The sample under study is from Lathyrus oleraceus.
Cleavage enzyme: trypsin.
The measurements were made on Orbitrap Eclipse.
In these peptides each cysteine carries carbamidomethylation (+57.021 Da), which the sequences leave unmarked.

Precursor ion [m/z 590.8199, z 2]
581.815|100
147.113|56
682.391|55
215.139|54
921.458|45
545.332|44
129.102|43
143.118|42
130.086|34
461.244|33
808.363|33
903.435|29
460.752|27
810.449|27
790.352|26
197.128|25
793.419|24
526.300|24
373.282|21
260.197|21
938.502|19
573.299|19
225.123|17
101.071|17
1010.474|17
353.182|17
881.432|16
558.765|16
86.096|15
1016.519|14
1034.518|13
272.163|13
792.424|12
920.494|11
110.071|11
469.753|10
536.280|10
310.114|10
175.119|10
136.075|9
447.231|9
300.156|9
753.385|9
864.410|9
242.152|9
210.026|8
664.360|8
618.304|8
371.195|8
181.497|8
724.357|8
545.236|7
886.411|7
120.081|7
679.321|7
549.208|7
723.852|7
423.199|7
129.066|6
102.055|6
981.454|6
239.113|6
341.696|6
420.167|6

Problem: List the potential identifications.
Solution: ELQQHGDLLK [99%]

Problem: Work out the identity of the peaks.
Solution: {"581.815": "prec-H2O++", "147.113": "y(1)", "682.391": "y(6)", "215.139": "a(2)", "921.458": "b(8)", "545.332": "y(5)", "129.102": "y(1)-H2O", "130.086": "y(1)-NH3", "461.244": "y(8)-NH3++", "808.363": "b(7)", "903.435": "b(8)-H2O", "460.752": "y(8)-H2O++", "810.449": "y(7)", "790.352": "b(7)-H2O", "793.419": "y(7)-NH3", "526.300": "y(9)++", "373.282": "y(3)", "260.197": "y(2)", "938.502": "y(8)", "225.123": "b(2)-H2O", "101.071": "immonium Q", "353.182": "b(3)-H2O", "86.096": "immonium L/I", "1016.519": "b(9)-H2O", "1034.518": "b(9)", "792.424": "y(7)-H2O", "920.494": "y(8)-H2O", "110.071": "immonium H", "469.753": "y(8)++", "310.114": "internal-HGD", "242.152": "internal-LQ", "618.304": "b(5)-H2O", "371.195": "b(3)", "423.199": "internal-HGDL", "102.055": "a(1)", "341.696": "y(6)++"}

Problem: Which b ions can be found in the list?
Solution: b3, b7, b8 and b9.

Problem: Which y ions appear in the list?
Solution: y1, y2, y3, y5, y6, y7, y8 and y9.

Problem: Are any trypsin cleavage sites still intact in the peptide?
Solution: Zero.

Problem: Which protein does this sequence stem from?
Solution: Uncharacterized protein (KIW84_064008, A0A9D4WBJ9, Pisum sativum), residues 211 to 220.